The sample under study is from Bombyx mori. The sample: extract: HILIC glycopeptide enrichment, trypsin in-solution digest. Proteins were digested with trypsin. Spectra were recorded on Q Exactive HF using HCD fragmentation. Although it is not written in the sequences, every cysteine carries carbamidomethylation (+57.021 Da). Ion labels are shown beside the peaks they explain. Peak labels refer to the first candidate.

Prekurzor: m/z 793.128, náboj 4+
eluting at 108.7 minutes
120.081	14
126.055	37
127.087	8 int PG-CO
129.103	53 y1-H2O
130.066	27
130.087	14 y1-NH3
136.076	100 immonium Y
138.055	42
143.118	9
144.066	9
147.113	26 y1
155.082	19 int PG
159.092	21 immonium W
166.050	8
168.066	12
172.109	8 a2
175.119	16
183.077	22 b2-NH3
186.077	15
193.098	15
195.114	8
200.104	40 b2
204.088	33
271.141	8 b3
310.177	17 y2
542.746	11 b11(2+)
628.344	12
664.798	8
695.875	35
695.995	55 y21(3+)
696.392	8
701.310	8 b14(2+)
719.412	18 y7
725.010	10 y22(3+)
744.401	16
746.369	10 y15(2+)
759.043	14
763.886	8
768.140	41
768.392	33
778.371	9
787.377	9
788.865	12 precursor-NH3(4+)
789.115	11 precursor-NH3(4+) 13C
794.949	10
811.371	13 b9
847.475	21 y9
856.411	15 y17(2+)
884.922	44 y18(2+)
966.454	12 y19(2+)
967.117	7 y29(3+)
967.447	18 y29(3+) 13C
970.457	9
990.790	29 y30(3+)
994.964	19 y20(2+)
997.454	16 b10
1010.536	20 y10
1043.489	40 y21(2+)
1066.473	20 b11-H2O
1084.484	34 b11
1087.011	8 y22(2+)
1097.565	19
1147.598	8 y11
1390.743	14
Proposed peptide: AQASTSHGAWSPGYGGYASDAHYGAPAAGLYK
Match confidence: confident, 99%
Modifications: none
Theoretical neutral mass: 3168.4326 Da
Explained intensity: 62%
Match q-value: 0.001
Source protein: Putative cuticle protein (BmorCPH30, C0H6I7)
Residues: 53-84
Measured neutral mass: 3168.483 Da
Specificity: one end was not made by the enzyme
Order taken from the database: A1-Q2, S4-A9, G16-Y17, A18-A21, G24-A25, P26-L30